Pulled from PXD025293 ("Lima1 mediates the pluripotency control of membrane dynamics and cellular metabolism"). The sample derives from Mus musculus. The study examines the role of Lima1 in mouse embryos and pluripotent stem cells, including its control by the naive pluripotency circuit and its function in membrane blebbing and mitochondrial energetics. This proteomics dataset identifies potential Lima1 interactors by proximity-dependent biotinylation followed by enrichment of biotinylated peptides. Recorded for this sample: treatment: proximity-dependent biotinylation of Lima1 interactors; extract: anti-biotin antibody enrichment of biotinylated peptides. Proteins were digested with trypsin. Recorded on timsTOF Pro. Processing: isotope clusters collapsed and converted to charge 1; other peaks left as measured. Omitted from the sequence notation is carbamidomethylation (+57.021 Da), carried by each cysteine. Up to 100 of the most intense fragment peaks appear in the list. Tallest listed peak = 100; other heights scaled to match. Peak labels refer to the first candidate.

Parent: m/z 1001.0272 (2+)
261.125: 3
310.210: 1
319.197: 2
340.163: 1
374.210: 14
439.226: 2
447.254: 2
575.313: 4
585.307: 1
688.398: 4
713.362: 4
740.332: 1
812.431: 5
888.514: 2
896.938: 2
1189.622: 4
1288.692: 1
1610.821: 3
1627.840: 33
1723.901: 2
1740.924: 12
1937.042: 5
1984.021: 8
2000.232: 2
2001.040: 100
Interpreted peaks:
- 261.13: b2+
- 310.21: b3-CH4SO+
- 319.20: y3+
- 340.16: internal PNQ
- 374.21: b3+
- 439.23: internal PNQV
- 447.25: y4+
- 575.31: y5+
- 585.31: b5+
- 688.40: y6+
- 713.36: b6+
- 740.33: internal PNQVWD
- 812.43: b7+
- 888.51: y8+
- 1189.62: y10+
- 1288.69: y11+
- 1610.82: y14-NH3+
- 1627.84: y14+
- 1723.90: y15-NH3+
- 1740.92: y15+
- 2001.04: prec+
Top candidate: M[Oxidation]LLPNQVWDSIIQQATK
Match confidence: 0.99
Molecular formula: C89H145N23O27S | Monoisotopic mass: 2000.0401 Da | Error: -0.1 ppm | Explained intensity: 93% | Measured neutral mass: 2000.040 Da | Termini: one end was not made by the enzyme | Order not shown by the fragments: M1-L2, P4-N5, W8-D9, S10-I11, A15-K17